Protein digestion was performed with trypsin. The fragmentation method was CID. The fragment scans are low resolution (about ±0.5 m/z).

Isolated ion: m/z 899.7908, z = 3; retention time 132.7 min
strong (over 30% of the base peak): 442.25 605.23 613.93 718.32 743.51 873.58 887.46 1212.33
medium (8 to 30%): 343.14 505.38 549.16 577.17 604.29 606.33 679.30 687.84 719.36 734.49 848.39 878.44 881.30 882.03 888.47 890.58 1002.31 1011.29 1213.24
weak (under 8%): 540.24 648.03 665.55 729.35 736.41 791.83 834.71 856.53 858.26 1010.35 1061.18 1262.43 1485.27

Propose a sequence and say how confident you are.
[+229.1629]-FQVPTAHSEMQPLDPAAASISDR
Estimated confidence: almost certain
Runners-up: -

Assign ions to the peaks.
b11++ 743.51, y12 1212.33, y9 887.46, b6 873.58, b9++ 613.93, y12 isotope 1213.24, b10++ 679.30, b3 604.29, y9 isotope 888.47, b11-H2O++ 734.49, y10 1002.31, y5 577.17, b2 505.38, b8++ or y11-H2O++ 549.16, b13++ 848.39, b18++ 1061.18, b7 1010.35, y14++ 736.41, b22++ 1262.43, b6-NH3 856.53

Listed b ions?
b2, b3, b6, b7, b9, b10, b11, b13, b18 and b22.

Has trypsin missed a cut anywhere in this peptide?
No, none.